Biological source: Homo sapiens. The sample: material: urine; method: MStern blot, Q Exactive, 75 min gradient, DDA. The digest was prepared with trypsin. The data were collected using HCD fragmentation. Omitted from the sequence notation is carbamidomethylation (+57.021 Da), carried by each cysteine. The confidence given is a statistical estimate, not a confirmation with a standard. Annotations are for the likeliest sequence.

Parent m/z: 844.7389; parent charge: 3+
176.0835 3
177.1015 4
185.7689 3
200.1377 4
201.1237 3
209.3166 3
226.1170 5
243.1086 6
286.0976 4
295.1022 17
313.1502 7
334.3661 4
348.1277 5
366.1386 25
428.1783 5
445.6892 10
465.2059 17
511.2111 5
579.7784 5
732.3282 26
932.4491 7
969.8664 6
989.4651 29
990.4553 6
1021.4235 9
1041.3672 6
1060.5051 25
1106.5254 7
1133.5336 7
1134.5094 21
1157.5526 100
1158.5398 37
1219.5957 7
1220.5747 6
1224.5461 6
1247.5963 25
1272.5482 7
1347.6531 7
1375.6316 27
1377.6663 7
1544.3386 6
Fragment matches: int. SL (201.1237), int. QP (226.1170), b2 (243.1086), int. PAGS (313.1502), b7²⁺ (445.6892), b8²⁺ (511.2111), y6 (732.3282), y8 (932.4491), y9 (989.4651), b8 (1021.4235), y10 (1060.5051), b9 (1134.5094), y11 (1157.5526), a10 (1219.5957), b10 (1247.5963), a11 (1347.6531), b11 (1375.6316)
Best candidate: NQCETRTMLLQPAGSLGSYSYR (90%)
Bonds covered: 10 of 21
Source protein: Prostaglandin-H2 D-isomerase (PTGDS, P41222)
Organism: Homo sapiens
Precursor neutral mass: 2531.195 Da
Order taken from the database: N1-Q2, C3-T7, S15-L16, G17-R22